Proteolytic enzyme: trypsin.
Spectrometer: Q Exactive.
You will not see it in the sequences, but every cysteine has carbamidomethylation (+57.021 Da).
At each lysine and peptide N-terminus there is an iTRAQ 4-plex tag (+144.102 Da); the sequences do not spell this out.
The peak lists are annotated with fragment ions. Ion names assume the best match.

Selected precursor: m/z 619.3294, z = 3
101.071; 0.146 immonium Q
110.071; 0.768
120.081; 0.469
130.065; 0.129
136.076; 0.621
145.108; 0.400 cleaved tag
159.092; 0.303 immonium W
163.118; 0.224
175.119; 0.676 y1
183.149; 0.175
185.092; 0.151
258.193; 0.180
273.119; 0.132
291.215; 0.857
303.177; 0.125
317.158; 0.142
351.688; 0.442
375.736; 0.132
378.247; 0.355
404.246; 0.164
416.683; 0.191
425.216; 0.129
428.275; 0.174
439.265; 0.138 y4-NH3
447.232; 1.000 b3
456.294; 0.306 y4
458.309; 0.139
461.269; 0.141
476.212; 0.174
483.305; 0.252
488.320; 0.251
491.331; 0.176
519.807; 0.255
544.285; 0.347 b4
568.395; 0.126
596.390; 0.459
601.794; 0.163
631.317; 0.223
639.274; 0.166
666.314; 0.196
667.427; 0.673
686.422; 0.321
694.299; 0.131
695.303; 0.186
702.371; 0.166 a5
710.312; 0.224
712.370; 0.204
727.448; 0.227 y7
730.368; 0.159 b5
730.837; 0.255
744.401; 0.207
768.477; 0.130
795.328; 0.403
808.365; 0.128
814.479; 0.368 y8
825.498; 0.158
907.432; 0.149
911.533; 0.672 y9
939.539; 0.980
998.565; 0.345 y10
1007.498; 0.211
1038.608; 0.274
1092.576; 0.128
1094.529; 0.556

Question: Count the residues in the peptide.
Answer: 16 residues.

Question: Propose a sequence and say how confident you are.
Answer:
1. TSNPWQSPSGTLPALR, 0.99